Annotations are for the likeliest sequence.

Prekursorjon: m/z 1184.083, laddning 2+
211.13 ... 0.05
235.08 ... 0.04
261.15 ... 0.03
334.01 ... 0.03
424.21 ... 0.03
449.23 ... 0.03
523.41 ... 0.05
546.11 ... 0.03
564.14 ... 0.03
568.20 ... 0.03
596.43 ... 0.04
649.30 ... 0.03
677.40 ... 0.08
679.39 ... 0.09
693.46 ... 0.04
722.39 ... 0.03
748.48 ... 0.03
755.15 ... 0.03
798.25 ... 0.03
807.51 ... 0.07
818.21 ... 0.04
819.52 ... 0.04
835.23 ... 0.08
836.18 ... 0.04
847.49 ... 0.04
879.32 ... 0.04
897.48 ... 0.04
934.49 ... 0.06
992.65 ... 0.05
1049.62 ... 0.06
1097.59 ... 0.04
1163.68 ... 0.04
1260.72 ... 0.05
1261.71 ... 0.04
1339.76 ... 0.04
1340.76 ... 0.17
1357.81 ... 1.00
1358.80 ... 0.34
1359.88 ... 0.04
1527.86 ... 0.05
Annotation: 1357.81 = y13, 1358.80 = y13+i, 1340.76 = y13-NH3, 679.39 = y13(2+), 677.40 = b6, 1049.62 = y10, 1527.86 = y15, 523.41 = y4, 1260.72 = y12, 235.08 = a2, 693.46 = y6, 1261.71 = y12+i, 897.48 = b8, 1163.68 = y11, 1339.76 = y13-H2O, 879.32 = b8-H2O, 649.30 = a6, 424.21 = y3, 261.15 = y2, 449.23 = b4
Call: YVGEDIYGIPPNGNGQGIVYNK (confident)
Molecular formula: C107H159N27O34 | Monoisotopic mass: 2366.1543 Da | Cleavages seen: 12 of 21 | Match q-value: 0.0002 | Taxon: Ruminiclostridium cellulolyticum | Residues whose order the peaks leave open: Y1-E4, D5-I6, G13-Q16, G17-I18, N21-K22

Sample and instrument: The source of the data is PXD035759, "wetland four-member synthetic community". A four-species synthetic wetland community (cellulolytic fermenter, sulfate reducer, hydrogenotrophic and acetoclastic methanogens) was grown on cellulose for 7 days, with or without daily sulfate addition, to study cross-feeding and the response to sulfate intrusion. Protease: trypsin. Note that the data were acquired on LTQ Orbitrap Elite with HCD fragmentation. Low-resolution MS/MS; allow 0.5 m/z on fragment masses.